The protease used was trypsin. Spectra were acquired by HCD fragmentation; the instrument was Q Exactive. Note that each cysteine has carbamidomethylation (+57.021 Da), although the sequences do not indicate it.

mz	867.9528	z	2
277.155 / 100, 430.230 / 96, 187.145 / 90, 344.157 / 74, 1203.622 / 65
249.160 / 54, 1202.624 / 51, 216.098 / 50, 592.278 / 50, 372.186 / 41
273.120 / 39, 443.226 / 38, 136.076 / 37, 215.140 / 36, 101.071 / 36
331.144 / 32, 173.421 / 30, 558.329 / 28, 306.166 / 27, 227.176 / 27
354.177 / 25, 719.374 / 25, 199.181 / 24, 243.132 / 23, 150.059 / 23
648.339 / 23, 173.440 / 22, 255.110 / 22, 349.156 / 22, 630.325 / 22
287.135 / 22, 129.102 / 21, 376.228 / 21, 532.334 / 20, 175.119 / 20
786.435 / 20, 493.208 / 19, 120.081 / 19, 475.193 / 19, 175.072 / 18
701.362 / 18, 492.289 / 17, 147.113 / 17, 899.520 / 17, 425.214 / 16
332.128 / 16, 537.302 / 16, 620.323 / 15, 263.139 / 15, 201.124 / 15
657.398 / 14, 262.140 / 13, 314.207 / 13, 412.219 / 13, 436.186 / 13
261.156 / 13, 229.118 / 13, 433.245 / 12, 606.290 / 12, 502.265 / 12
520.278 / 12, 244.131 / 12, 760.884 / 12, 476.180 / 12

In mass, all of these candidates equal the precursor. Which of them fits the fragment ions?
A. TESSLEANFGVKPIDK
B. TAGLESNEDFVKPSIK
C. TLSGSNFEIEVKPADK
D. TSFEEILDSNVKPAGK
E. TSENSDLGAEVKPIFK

Candidate C.

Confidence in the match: near certain
Ions assigned:
y4 430.230
a2 187.145
b2 215.140
y5 558.329
y1-H2O 129.102
y7 786.435
Imm-F 120.081
y1 147.113
y8 899.520
y6 657.398
y2 262.140
y4-H2O 412.219
y2-H2O 244.131
y14 2+ 760.884